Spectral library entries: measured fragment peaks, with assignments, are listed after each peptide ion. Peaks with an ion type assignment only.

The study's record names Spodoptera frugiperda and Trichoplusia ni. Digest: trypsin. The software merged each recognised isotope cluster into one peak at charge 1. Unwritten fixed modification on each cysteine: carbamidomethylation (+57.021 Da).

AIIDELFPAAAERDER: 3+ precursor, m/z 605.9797
(120.081,20) [imm. F]
(157.134,382) [a2+]
(175.120,33) [y1+]
(185.128,181) [b2+]
(201.124,19) [internal-ID-CO]
(229.118,29) [internal-ID]
(245.077,25) [internal-DE]
(304.161,395) [y2+]
(358.163,121) [internal-IDE]
(581.291,120) [y10++]
(997.472,83) [y9-NH3+]
(1014.500,310) [y9+]
(1274.651,194) [y11+]
(1403.694,462) [y12+]
(1518.722,999) [y13+]
(1631.803,875) [y14+]
Certainty: 99%

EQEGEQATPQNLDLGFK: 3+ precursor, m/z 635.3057
(129.103,28) [y1-H2O+]
(130.086,16) [y1-NH3+]
(147.113,32) [y1+]
(187.072,25) [internal-EG]
(198.123,17) [internal-PQ-CO]
(226.118,73) [internal-PQ]
(240.098,145) [b2-H2O+]
(258.109,50) [b2+]
(294.182,25) [y2+]
(315.131,42) [internal-QEG]
(340.162,32) [internal-PQN]
(351.203,49) [y3+]
(369.140,58) [b3-H2O+]
(426.161,56) [b4-H2O+]
(444.173,38) [b4+]
(464.287,120) [y4+]
(555.205,59) [b5-H2O+]
(566.804,16) [y10++]
(568.274,66) [internal-PQNLD]
(573.216,40) [b5+]
(579.315,82) [y5+]
(683.268,19) [b6-H2O+]
(692.397,65) [y6+]
(701.274,98) [b6+]
(754.298,60) [b7-H2O+]
(772.308,74) [b7+]
(806.442,250) [y7+]
(855.349,19) [b8-H2O+]
(873.365,21) [b8+]
(917.473,77) [y8-NH3+]
(934.503,101) [y8+]
(1014.526,62) [y9-NH3+]
(1031.553,999) [y9+]
(1132.606,18) [y10+]
(1185.621,20) [y11-H2O+]
Certainty: 99%